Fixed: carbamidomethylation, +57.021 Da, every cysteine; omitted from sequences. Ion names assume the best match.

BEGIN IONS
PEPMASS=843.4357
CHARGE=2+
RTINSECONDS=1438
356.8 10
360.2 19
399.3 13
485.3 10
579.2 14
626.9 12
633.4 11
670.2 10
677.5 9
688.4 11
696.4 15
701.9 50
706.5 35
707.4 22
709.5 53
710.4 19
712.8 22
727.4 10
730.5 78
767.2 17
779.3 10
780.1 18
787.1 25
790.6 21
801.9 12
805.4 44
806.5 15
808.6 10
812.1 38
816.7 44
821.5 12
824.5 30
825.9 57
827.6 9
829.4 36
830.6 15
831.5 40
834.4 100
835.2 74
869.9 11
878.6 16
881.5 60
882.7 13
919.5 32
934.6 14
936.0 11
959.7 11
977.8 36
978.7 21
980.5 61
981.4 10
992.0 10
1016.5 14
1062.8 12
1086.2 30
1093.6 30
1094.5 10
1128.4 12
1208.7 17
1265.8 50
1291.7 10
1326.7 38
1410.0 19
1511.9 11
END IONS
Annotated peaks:
m/z 360.2: y3+ +GKR
m/z 709.5: y6+ +FSD
m/z 824.5: y7+ +D
m/z 881.5: y8+ +G
m/z 980.5: y9+ +V
m/z 1093.6: y10+ +I
m/z 1208.7: y11+ +D
m/z 1265.8: y12+ +G
m/z 633.4: y12++
m/z 701.9: y13++ +H
m/z 730.5: y14++ +G
m/z 787.1: y15++ +I
m/z 706.5: b7+
m/z 805.4: b8+ +V
m/z 1326.7: b13+
m/z 1511.9: b15+ +GK
m/z 688.4: b7-H2O+
m/z 834.4: prec-H2O++
m/z 710.4: y6+ iso1
m/z 806.5: b8+ iso1
m/z 981.4: y9+ iso1
m/z 1094.5: y10+ iso1
Proposed peptide: LIGHGDIVGDFSDGKR
Confidence: 99%
PTMs: none
Molecular formula: C73H116N22O24
Matched intensity: 48%
Protein match: Gamma-glutamyl phosphate reductase (proA, A0ABT5UT19)
Location: 405-420
Measured neutral mass: 1684.857 Da

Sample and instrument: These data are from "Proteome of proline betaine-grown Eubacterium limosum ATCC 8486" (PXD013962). Taxonomy: Eubacterium limosum. The sample: strain: ATCC 8486; material: cells; medium: defined medium with 50 mM proline betaine; treatment: growth substrate proline betaine. The digest was prepared with trypsin. Measurements were performed with Orbitrap Fusion as the instrument. MS2 resolution: low (0.5 m/z tolerance).